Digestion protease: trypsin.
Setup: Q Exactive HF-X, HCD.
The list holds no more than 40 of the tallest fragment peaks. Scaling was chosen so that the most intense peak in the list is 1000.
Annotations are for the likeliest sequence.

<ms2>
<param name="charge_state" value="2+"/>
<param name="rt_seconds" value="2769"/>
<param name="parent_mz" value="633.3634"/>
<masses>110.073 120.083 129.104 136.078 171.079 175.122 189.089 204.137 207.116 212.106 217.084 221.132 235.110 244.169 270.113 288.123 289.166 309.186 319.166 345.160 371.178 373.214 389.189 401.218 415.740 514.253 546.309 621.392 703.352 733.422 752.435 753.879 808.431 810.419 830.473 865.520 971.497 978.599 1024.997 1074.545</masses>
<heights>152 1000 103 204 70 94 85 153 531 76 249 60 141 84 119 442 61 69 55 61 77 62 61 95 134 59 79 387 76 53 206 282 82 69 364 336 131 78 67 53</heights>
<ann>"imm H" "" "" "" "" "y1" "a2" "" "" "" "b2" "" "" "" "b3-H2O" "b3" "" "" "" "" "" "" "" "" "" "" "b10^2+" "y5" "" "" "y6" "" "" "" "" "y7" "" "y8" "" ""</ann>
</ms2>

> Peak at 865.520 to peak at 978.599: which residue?
A gap of 113.079 fits leucine or isoleucine (L/I), residue mass 113.084.

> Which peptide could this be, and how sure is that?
{"TN[Deamidated]AILMPHVIR": "98%"}